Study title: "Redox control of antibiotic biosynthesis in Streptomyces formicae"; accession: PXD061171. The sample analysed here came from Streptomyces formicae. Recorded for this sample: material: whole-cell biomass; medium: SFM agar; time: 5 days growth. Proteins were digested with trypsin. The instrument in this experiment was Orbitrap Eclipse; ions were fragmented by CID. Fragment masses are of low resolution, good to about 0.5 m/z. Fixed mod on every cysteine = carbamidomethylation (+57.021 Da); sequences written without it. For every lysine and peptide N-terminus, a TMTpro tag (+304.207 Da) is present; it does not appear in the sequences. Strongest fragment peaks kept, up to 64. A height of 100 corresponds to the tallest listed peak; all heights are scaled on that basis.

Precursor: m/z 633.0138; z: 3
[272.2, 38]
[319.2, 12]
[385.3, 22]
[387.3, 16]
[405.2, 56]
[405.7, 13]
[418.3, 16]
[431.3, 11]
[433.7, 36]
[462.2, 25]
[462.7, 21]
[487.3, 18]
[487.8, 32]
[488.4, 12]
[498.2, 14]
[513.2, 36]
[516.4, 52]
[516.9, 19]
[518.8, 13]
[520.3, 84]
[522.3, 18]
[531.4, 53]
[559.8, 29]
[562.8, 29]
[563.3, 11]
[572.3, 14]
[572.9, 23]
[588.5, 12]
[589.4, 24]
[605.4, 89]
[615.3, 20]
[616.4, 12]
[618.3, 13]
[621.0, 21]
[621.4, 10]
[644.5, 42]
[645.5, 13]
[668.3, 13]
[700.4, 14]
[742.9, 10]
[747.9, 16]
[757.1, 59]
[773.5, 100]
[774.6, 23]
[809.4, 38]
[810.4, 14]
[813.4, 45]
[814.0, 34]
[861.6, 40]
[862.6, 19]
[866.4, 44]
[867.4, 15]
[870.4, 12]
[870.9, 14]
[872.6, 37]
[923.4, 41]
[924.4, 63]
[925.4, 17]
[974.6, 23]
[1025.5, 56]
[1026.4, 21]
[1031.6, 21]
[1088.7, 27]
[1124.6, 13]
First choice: LIIEVTDGDDHLPR
P(correct): 99%
Next best: -
Monoisotopic mass: 1896.0277 Da; Mass error: -4.3 ppm; Share of listed intensity explained: 49%; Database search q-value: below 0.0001; Neutral mass: 1896.020 Da
Identified fragments: 272.2 y2, 319.2 y5 2+, 385.3 y3, 405.2 y7 2+, 418.3 b1, 462.7 y8 2+, 513.2 y9 2+, 522.3 y4, 531.4 b2, 562.8 y10 2+, 644.5 b3, 645.5 b3 isotope, 747.9 b11-H2O 2+, 757.1 b11 2+, 773.5 b4, 774.6 b4 isotope, 809.4 y7, 810.4 y7 isotope, 813.4 b12 2+, 872.6 b5, 924.4 y8, 925.4 y8 isotope, 1025.5 y9, 1026.4 y9 isotope, 1088.7 b7, 1124.6 y10